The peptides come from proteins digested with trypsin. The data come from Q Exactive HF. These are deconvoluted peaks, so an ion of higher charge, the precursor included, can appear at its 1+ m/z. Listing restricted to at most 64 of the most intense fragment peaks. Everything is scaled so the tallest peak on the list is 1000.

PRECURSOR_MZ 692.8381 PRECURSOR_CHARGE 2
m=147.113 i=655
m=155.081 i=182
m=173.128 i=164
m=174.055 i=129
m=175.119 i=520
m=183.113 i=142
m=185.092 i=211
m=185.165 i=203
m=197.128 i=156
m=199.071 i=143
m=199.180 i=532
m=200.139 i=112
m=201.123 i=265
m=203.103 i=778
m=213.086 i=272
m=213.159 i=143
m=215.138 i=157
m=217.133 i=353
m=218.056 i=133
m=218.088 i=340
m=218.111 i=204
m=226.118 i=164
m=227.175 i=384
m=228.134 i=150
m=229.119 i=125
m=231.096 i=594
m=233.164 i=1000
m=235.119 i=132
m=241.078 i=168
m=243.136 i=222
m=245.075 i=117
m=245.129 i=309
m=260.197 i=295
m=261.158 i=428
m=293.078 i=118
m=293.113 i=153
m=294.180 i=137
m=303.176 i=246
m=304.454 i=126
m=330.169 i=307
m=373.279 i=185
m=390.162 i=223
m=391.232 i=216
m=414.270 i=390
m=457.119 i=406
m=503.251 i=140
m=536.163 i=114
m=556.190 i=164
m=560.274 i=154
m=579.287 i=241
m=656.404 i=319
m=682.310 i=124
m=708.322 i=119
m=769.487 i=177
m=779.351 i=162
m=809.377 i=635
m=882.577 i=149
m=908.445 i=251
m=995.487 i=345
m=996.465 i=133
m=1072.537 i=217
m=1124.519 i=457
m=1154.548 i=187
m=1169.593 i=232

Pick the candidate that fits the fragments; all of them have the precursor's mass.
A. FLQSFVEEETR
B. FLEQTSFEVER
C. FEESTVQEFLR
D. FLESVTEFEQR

Candidate D. Matching b and y ions: 4 for A, 4 for B, 1 for C and 9 for D.

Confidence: 0.99
Fragment annotation:
mz,ion
175.119,y1
303.176,y2
579.287,y4
708.322,y5
809.377,y6
908.445,y7
995.487,y8
1124.519,y9
261.158,b2
233.164,a2